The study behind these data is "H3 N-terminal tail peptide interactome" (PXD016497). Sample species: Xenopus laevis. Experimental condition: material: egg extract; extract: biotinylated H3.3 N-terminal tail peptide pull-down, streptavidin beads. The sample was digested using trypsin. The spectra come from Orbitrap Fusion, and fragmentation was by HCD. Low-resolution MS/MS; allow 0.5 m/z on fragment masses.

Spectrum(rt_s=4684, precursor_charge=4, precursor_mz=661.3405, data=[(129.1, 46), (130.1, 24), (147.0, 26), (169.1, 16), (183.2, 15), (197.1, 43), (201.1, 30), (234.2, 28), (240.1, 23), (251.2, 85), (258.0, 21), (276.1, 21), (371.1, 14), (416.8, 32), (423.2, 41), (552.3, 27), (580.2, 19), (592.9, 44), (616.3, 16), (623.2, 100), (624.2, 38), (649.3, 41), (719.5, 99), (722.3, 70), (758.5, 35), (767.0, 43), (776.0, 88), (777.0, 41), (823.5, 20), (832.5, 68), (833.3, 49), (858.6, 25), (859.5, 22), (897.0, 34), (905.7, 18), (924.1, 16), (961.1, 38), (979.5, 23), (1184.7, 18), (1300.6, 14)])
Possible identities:
1. LHTDISELENRELLEQVAEFEK (0.99)
Elemental formula: C115H184N30O41 | Theoretical neutral mass: 2641.3235 Da | Explained intensity: 70% | Bond coverage: 13 of 21 | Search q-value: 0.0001 | Stretches of unproven order: L1-H2, T3-D4, S6-E7, L8-E12, A18-E19
Peak labels: y(1) at 147.0, y(2) at 276.1, y(3) at 423.2, y(5) at 623.2, y(6) at 722.3, y(15)²⁺ at 924.1, y(15)³⁺ at 616.3, b(2) at 251.2, b(4)²⁺ at 234.2, b(5) at 580.2, b(12)²⁺ at 719.5, b(13)²⁺ at 776.0, b(14)²⁺ at 832.5, b(15)²⁺ at 897.0, b(16)²⁺ at 961.1, y(1)-H2O at 129.1, y(2)-H2O at 258.0, y(14)-H2O²⁺ at 858.6, b(6)-H2O at 649.3, b(13)-H2O²⁺ at 767.0, b(14)-H2O²⁺ at 823.5, y(4) or a(5) at 552.3, y(8) or y(16)-H2O²⁺ at 979.5, y(5)+i at 624.2